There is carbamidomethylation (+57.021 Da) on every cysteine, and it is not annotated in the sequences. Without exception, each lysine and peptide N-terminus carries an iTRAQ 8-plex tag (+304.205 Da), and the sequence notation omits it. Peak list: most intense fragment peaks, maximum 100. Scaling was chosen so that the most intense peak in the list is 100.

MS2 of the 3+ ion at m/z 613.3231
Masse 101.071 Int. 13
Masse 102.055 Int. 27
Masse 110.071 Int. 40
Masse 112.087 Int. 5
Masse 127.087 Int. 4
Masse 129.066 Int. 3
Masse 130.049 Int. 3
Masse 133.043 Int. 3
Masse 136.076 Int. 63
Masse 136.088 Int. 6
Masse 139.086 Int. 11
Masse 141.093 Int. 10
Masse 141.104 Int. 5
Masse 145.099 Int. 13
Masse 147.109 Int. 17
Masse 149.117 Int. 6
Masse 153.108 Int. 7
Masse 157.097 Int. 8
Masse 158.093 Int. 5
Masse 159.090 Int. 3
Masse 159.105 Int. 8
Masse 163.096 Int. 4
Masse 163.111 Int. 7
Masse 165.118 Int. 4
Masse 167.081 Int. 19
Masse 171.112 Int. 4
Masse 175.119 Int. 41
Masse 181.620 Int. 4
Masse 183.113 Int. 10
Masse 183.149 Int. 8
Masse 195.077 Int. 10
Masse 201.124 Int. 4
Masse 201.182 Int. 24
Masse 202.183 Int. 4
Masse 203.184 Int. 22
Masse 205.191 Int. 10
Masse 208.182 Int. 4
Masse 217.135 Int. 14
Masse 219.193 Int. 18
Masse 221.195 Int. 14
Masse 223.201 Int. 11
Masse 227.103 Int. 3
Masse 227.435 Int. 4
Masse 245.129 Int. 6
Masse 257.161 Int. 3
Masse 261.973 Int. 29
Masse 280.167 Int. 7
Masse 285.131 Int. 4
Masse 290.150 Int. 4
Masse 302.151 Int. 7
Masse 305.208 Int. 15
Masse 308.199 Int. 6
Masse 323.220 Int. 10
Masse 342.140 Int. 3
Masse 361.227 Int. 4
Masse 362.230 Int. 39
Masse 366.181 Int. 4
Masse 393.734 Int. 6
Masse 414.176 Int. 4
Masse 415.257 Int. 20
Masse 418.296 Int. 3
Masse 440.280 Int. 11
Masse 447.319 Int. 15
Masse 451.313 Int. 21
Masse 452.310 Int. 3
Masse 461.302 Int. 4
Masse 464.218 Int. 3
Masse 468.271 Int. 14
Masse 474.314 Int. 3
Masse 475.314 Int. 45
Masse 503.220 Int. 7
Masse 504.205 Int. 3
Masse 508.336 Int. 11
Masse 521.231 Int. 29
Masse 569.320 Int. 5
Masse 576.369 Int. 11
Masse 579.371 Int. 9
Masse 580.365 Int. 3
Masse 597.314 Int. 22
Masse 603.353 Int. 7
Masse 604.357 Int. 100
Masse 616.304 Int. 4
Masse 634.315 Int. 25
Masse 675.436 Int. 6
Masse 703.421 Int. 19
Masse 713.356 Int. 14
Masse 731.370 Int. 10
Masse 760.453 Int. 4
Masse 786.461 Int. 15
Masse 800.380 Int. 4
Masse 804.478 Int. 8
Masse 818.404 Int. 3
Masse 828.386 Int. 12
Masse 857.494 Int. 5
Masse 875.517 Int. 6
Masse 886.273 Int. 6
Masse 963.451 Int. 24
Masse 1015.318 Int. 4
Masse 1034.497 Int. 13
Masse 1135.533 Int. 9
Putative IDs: {"GLEVTAYS(-18.01)PLGSSDR": "strong, 85%", "none of these": "very weak, 15%"}
Chemical formula: C73[13C]7H128N21[15N]O27; Monoisotopic mass: 1836.9524 Da; Mass error: -2.7 ppm; Share of listed intensity explained: 52%; Bonds covered: 13 of 14; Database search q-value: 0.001; Measured neutral mass: 1836.947 Da; Residues whose order the peaks leave open: none
Marked peaks:
y1	175.119
y2	290.150
y4	464.218
y5	521.231
y6	634.315
y7	731.370
y7++	366.181
y8	800.380
y9	963.451
y10	1034.497
y11	1135.533
b1	362.230
b2	475.314
b3	604.357
b4	703.421
b5	804.478
b6	875.517
y1-NH3	158.093
y5-H2O	503.220
y5-NH3	504.205
y6-H2O	616.304
y7-H2O	713.356
b5-H2O	786.461
b6-H2O	857.494
a2	447.319
a3	576.369
a4	675.436
S(-18.01)P-CO internal	139.086
S(-18.01)P internal	167.081
LG internal	171.112
VT-H2O internal	183.113
VT internal	201.124
S(-18.01)PL internal	280.167
E immonium	102.055
R-NH3 immonium	112.087
Y immonium	136.076

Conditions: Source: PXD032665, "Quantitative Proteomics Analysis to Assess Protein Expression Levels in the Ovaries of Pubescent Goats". Biological source: Capra hircus. Sample details: strain: Anhui white goat; material: ovary; itraq mix: prepubertal and pubertal ovaries. Peptides were generated by digestion with trypsin. Instrument = Q Exactive HF.